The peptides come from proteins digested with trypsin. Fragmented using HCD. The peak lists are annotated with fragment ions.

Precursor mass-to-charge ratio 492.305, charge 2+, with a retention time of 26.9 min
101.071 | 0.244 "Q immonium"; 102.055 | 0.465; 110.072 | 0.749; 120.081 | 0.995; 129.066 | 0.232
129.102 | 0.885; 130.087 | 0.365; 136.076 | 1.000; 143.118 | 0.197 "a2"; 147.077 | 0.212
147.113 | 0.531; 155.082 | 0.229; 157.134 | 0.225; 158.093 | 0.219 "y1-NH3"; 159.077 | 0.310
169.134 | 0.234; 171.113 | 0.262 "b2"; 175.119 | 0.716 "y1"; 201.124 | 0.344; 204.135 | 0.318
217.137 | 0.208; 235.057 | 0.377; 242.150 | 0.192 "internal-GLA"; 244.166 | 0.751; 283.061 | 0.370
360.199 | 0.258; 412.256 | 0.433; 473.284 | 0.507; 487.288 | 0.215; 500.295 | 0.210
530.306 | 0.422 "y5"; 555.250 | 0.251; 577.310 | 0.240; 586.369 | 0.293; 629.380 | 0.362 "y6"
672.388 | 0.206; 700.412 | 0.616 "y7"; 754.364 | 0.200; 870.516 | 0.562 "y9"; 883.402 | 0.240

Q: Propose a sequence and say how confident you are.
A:
#1 IGLAVVQGAR - near certain, 99%

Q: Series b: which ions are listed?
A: b2.

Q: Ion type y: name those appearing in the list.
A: y1, y5, y6, y7 and y9.

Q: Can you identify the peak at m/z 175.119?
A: It is y1 at m/z 175.119: the last residue (R), charge 1+.

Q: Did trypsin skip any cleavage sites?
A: None.